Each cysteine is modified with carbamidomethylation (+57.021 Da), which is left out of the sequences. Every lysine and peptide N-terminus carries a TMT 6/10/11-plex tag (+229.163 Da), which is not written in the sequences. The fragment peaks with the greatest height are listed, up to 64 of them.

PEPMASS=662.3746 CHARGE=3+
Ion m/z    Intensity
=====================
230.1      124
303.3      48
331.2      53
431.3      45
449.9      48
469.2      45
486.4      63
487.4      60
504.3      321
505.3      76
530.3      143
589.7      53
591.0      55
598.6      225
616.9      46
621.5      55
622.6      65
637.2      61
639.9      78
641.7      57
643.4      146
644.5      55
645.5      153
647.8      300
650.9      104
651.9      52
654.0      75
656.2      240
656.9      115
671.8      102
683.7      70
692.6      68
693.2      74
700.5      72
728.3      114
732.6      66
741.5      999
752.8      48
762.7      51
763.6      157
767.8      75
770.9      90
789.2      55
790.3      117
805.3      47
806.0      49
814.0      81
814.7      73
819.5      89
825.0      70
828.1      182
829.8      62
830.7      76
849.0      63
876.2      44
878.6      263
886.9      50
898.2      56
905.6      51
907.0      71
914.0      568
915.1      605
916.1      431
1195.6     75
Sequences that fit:
* TQAIFPISSLGDQK with a sodium ion in place of a proton (+21.982 Da); the site is not settled [probable]
Annotated peaks: 504.3 y2, 449.9 y6²⁺, 1195.6 y9, 598.6 y9²⁺, 671.8 y10²⁺, 728.3 y11²⁺, 828.1 y13²⁺, 331.2 b1, 230.1 b2²⁺, 530.3 b3, 643.4 b4, 790.3 b5, 741.5 b12²⁺, 303.3 a1, 431.3 a2, 505.3 y2+i

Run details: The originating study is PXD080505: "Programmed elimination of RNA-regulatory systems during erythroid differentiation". Species in the dataset: Homo sapiens and Mus musculus. Sample conditions: material: sorted blood reticulocytes; method: TMT multiplexed, SPS-MS3 with FAIMS; fraction: BPRP fraction 03. Proteolysis was carried out with trypsin. Dissociation method: CID. Fragments were measured at unit resolution, so match them within 0.5 m/z.